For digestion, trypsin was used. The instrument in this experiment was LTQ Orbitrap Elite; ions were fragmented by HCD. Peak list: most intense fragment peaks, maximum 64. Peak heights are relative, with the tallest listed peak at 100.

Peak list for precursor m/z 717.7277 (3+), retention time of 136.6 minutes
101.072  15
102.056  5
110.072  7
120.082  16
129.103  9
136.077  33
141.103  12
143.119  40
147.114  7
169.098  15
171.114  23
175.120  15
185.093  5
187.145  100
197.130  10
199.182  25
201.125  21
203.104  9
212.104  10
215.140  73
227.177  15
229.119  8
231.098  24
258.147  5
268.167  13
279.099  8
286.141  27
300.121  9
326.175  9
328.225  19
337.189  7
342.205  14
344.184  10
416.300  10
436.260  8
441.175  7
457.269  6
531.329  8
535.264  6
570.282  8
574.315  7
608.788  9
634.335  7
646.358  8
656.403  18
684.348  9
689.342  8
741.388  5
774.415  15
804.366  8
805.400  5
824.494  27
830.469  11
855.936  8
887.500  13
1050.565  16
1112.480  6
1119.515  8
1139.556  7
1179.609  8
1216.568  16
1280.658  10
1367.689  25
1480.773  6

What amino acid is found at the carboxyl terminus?
Arginine, written R.

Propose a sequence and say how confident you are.
TLLLTEISTEYLQDDKLR
Probability: 99%

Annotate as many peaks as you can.
101.072: Imm-Q
102.056: Imm-E
136.077: Imm-Y
175.120: y(1)
187.145: a(2)
197.130: b(2)-H2O
199.182: LL-CO internal
201.125: IS internal
203.104: TE-CO internal
215.140: b(2)
227.177: LL internal
231.098: TE internal
326.175: LTE-H2O internal
328.225: b(3)
344.184: LTE internal
416.300: y(3)
457.269: LLTE internal
531.329: y(4)
646.358: y(5)
684.348: y(11) 2+
774.415: y(6)
855.936: y(14) 2+
887.500: y(7)
1050.565: y(8)
1179.609: y(9)
1280.658: y(10)
1367.689: y(11)
1480.773: y(12)
Likely also present: GLDIPNVSHVINYDLPSDIDDYVHR [z=4] - b(2) 171.114, b(3) 286.141, y(4) 574.315, y(5) 689.342, y(6) 804.366, y(9) 1119.515, y(10) 1216.568